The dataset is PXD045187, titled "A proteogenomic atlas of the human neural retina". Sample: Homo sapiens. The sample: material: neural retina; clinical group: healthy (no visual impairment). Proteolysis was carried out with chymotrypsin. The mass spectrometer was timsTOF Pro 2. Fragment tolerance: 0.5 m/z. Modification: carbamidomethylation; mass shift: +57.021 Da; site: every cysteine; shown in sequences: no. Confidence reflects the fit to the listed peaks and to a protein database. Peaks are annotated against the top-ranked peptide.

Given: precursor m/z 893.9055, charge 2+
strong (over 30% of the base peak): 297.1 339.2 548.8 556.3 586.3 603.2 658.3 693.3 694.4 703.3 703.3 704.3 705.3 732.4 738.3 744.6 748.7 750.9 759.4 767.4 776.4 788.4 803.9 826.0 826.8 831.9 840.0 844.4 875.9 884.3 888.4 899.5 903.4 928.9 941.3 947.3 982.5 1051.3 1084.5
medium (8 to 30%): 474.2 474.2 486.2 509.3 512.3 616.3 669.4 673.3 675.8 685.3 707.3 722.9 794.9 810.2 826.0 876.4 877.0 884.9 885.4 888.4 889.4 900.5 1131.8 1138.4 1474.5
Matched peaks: {"y2 +DY": 297.1, "y5 +TTS": 586.3, "y6 +S": 673.3, "y8 +SQ": 888.4, "y10 +PV": 1084.5, "b8": 703.3, "b10 +PV": 899.5, "b7-H2O": 556.3, "b8-H2O": 685.3, "precursor-H2O 2+": 884.9, "b10 isotope": 900.5}
Top hit: SGIGSTAEPVSQSTTSDY, 90%
Modified residues: none
Elemental formula: C73H115N19O33
Precursor error: +3.3 ppm
Intensity explained: 18%
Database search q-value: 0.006
From protein: Protein LYRIC (MTDH, Q86UE4)